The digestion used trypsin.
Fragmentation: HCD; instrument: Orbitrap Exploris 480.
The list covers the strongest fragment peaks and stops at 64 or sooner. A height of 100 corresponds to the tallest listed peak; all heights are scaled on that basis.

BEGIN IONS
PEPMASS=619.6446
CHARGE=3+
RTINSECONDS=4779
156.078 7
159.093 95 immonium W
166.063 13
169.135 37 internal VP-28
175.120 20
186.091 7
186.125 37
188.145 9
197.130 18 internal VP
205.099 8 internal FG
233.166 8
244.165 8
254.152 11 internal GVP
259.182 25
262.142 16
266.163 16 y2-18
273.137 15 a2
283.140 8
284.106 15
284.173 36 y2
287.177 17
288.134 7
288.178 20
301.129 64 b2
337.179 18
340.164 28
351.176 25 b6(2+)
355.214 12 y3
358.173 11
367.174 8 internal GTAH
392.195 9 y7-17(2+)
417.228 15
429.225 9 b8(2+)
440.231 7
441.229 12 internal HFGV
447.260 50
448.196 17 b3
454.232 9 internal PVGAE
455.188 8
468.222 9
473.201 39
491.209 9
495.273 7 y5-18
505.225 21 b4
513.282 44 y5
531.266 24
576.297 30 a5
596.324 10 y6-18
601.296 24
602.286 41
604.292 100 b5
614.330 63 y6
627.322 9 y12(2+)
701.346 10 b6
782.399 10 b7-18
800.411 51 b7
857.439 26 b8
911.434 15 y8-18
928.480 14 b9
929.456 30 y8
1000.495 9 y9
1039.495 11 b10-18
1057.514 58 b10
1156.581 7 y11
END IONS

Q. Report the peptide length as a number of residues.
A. It has 17 residues.

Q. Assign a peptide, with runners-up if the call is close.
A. YHFGVPVGAEWTGTAHK, very high

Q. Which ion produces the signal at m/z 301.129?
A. Ion b2 is the peak at m/z 301.129: the first 2 residues (YH), charge 1+.

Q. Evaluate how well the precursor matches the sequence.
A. Error in ppm: +6.1 (calculated m/z 619.6408).

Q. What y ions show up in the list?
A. y2, y3, y5, y6, y8, y9, y11 and y12.

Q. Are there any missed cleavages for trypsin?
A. No.